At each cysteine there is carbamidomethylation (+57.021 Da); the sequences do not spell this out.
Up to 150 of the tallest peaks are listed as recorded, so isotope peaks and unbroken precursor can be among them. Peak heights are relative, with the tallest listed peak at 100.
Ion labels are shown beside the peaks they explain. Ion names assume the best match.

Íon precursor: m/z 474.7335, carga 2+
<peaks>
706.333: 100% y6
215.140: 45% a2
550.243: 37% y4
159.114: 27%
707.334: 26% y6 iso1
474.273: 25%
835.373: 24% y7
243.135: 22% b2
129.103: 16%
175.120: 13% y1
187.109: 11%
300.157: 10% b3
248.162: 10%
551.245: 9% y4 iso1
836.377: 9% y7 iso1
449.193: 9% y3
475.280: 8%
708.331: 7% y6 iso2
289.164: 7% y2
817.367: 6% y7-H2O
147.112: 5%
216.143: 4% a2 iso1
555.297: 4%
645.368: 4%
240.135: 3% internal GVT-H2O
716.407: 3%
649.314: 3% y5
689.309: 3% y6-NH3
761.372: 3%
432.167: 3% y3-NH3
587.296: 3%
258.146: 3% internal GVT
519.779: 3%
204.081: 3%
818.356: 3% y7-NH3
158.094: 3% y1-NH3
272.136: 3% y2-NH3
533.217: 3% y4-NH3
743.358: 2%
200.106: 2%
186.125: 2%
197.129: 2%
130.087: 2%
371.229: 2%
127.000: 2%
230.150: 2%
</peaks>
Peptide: LEGVTCNR
Match probability: 0.99
Modified residues: only the fixed ones | Formula: C37H65N13O14S | Monoisotopic mass: 947.4495 Da | Precursor error: +3.1 ppm | Matched intensity: 71% | Bond coverage: 7 of 7 | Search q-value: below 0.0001 | Neutral mass: 947.452 Da | Residues whose order the peaks leave open: none

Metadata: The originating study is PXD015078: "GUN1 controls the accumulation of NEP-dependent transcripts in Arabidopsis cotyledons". Sample source (organism): Arabidopsis thaliana. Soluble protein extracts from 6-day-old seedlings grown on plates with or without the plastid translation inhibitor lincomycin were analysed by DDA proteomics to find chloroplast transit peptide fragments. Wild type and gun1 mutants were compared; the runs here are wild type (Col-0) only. Experimental condition: strain: Col-0; genotype: wild type; material: seedlings (cotyledons); treatment: none (no lincomycin); time: 6 days after sowing; extract: soluble protein fraction. Digest: trypsin. Measurements were performed with Q Exactive as the instrument.